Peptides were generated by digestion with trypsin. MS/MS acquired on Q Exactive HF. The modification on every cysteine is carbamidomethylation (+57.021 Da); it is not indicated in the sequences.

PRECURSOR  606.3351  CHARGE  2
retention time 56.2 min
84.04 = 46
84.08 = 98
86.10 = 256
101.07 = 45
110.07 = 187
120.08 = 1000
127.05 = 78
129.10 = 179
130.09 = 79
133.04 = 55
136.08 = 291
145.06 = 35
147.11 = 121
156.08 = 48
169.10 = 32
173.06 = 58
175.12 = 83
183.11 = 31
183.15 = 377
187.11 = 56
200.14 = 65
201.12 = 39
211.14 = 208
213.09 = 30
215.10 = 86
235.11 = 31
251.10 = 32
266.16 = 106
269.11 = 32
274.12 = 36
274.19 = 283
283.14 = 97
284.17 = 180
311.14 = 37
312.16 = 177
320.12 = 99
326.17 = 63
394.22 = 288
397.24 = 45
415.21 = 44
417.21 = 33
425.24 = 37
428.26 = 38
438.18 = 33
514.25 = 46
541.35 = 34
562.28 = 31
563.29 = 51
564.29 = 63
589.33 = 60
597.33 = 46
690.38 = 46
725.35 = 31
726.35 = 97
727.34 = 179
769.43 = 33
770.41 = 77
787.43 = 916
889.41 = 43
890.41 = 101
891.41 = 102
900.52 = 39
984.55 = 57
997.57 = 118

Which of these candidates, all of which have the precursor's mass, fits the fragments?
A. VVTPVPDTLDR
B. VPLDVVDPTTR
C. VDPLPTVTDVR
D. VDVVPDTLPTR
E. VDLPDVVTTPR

C = VDPLPTVTDVR.

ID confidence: high, 99%
Assignments:
ion	m/z
imm(L/I)	86.10
y1	175.12
a2	187.11
b2	215.10
y2	274.19
b3	312.16
int DPL	326.17
y7++	394.22
a4	397.24
b4	425.24
int PTVTD	514.25
y5	589.33
prec-H2O++	597.33
y6	690.38
y7	787.43
y8	900.52
y9	997.57
Apparently also in the isolation window: QVTINDLPVGR/2 at m/z 606.34, with y4 428.26, y5 541.35, y7 770.41, y9 984.55